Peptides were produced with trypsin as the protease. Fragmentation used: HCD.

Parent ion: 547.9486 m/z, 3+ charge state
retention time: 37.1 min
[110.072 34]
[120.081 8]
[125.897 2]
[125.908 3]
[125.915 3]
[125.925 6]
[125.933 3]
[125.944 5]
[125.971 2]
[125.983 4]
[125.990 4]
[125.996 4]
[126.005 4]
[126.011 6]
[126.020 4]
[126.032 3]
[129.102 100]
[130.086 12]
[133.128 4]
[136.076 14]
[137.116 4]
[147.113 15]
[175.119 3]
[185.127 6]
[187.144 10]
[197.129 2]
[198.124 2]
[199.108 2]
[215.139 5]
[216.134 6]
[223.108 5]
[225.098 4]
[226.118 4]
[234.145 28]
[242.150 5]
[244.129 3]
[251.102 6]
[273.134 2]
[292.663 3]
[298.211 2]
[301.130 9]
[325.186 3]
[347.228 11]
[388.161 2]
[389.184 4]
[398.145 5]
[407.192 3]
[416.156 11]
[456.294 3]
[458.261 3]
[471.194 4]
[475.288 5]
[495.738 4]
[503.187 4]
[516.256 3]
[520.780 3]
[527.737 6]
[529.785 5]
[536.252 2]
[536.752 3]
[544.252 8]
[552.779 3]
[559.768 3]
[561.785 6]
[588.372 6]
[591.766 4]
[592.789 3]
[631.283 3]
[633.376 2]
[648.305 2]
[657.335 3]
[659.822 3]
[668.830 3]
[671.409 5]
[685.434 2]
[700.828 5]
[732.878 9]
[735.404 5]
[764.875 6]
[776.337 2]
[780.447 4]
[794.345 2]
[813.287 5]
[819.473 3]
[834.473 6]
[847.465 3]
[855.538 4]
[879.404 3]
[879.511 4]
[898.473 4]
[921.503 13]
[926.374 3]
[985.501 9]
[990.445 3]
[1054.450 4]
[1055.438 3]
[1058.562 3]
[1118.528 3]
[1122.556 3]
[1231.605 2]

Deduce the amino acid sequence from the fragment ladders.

A neutral mass of 1640.824 Da follows from the precursor at m/z 547.9486 with charge 3+.

y series read C-terminus first; origin at water plus a proton (19.018):
y1 147.113: +128.095 = K
y2 234.145: +87.032 = S
y3 347.228: +113.083 = L/I
y4 475.288: +128.060 = Q
y5 588.372: +113.084 = L/I
y6 735.404: +147.032 = M(+15.99)
y7 898.473: +163.069 = Y
y8 985.501: +87.028 = S
y9 1122.556: +137.055 = H
Remaining mass between the last y ion and MH+: 519.28 = a gap, not read here

The steps fix [519.28]HSYM(ox)LQLSK, where a mass stands for residues that they leave open. Mass does not tell L from I, so L stands for either.

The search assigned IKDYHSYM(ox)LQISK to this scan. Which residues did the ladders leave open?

IKDY accounts for the 519.28 gap (calc. 519.269).
The whole peptide comes to 1640.823 Da, against 1640.824 measured.

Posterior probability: 0.99
Fragment assignments: 110.072 is Imm-H; 129.102 is y1-H2O+; 130.086 is y1-NH3+; 136.076 is Imm-Y; 147.113 is y1+; 216.134 is y2-H2O+; 234.145 is y2+; 347.228 is y3+; 388.161 is int(YHS); 389.184 is int(M(ox)LQ); 407.192 is int(KDY); 416.156 is int(DYH); 458.261 is y4-NH3+; 475.288 is y4+; 503.187 is int(DYHS); 527.737 is b8++; 529.785 is y9-CH4SO++; 544.252 is int(KDYH); 552.779 is y9-H2O++; 561.785 is y9++; 588.372 is y5+; 648.305 is b10++; 657.335 is b5+; 668.830 is y11-CH4SO++; 671.409 is y6-CH4SO+; 700.828 is y11++; 732.878 is y12-CH4SO++; 735.404 is y6+; 764.875 is y12++; 834.473 is y7-CH4SO+; 898.473 is y7+; 921.503 is y8-CH4SO+; 985.501 is y8+; 1058.562 is y9-CH4SO+; 1122.556 is y9+; 1231.605 is b10-CH4SO+